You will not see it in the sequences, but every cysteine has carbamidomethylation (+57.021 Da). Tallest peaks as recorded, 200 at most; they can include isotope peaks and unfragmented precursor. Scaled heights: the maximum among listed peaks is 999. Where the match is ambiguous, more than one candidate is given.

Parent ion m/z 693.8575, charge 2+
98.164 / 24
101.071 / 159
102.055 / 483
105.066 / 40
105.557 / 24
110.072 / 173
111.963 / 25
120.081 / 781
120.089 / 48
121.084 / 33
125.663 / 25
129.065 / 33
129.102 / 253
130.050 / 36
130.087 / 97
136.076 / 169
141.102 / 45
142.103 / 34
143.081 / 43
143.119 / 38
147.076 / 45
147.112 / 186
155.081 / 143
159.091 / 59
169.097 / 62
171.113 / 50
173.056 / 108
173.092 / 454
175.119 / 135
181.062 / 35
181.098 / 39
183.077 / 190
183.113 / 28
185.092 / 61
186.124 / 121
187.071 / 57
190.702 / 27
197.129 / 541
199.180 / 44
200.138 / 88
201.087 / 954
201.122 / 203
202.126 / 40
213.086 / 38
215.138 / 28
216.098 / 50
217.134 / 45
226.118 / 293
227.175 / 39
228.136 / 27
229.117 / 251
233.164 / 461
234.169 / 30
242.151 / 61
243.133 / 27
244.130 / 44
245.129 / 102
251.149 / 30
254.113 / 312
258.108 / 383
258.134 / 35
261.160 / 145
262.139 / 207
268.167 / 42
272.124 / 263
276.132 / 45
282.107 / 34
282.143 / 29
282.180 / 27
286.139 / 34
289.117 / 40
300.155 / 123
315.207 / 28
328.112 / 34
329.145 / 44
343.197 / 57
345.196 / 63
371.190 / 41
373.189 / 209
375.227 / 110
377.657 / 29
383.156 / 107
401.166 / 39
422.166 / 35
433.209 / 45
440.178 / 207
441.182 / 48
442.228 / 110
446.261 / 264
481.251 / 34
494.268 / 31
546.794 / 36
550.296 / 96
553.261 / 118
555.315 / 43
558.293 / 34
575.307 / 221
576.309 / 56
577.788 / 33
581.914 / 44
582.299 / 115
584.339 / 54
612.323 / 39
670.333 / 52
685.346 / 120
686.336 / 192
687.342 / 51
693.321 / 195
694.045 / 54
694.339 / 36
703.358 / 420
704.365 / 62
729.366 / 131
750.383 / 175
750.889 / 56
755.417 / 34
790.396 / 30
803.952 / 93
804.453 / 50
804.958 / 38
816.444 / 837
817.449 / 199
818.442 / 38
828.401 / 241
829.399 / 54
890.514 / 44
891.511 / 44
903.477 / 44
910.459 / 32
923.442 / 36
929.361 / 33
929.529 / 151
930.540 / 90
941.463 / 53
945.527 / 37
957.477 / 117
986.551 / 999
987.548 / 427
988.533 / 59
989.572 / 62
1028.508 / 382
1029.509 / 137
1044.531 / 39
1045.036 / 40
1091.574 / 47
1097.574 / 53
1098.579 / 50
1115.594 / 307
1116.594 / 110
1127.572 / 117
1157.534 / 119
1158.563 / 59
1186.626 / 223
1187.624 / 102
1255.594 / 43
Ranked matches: {"EAAEGLLQEALDK": "99%"}
Mods: none
Formula: C59H99N15O23
Theoretical neutral mass: 1385.7038 Da
Error: -2.4 ppm
Bonds covered: 11 of 12
Neutral mass: 1385.700 Da
Marked peaks: 101.07 [Imm-Q]; 102.06 [a1]; 129.10 [y1-H2O]; 130.09 [y1-NH3]; 143.08 [int AA]; 143.12 [int GL-CO]; 147.11 [y1]; 171.11 [int GL]; 173.09 [a2]; 183.08 [b2-H2O]; 187.07 [int EG]; 199.18 [int LL-CO]; 201.09 [b2]; 201.12 [int LD-CO]; 202.13 [int LD-CO 13C]; 227.18 [int LL]; 229.12 [int LD]; 242.15 [int LQ]; 244.13 [a3]; 254.11 [b3-H2O]; 258.11 [int QE]; 262.14 [y2]; 272.12 [b3]; 282.14 [int EGL-H2O]; 300.16 [int EGL]; 329.15 [int QEA]; 371.19 [int LQE]; 375.23 [y3]; 383.16 [b4-H2O]; 401.17 [b4]; 440.18 [b5-H2O]; 441.18 [b5-H2O 13C]; 442.23 [int LQEA]; 446.26 [y4]; 553.26 [b6-H2O]; 558.29 [y10^2+]; 575.31 [y5]; 576.31 [y5 13C]; 685.35 [parent-NH3^2+]; 686.34 [y6-NH3]; 687.34 [y6-NH3 13C]; 703.36 [y6]; 704.37 [y6 13C]; 816.44 [y7]; 817.45 [y7 13C]; 923.44 [b9-H2O]; 929.53 [y8]; 930.54 [y8 13C]; 941.46 [b9]; 986.55 [y9]; 987.55 [y9 13C]; 1097.57 [y10-H2O]; 1098.58 [y10-H2O 13C]; 1115.59 [y10]; 1116.59 [y10 13C]; 1186.63 [y11]; 1187.62 [y11 13C]

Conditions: Sampled organism(s): Homo sapiens. Recorded for this sample: run type: fraction series; strain: Hep3B; material: cells; health: hepatocellular carcinoma; method: Q Exactive, data-dependent LC-MS/MS; fraction: fraction 21. Fragmentation = HCD.